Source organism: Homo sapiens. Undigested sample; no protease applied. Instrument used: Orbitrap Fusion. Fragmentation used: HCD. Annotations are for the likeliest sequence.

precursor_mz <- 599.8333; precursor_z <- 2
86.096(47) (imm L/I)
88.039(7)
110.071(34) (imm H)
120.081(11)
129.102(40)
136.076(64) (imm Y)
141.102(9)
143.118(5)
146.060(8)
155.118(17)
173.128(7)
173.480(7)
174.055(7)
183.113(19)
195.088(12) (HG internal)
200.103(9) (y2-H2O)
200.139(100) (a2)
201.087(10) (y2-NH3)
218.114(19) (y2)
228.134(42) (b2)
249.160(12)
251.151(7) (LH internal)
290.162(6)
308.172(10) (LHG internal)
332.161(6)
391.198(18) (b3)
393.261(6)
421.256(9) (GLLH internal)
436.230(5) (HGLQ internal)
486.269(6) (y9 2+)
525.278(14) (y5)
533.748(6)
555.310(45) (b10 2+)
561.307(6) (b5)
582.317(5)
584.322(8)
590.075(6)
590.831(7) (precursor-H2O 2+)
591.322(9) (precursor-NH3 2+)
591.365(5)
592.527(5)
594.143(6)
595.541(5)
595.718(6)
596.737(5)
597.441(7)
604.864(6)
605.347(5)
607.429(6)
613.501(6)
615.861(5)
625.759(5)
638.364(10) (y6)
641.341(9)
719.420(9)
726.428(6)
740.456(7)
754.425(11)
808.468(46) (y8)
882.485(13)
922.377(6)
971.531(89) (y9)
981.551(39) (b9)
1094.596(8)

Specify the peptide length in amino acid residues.
11 residues.

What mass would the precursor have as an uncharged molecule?
In daltons, 1197.652, from (m/z − 1.00728) × 2.

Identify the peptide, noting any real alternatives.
{"NLYGLLHGLQA": 0.99}

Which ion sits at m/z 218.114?
At m/z 218.114: y2, corresponding to the last 2 residues (QA), charge 1+.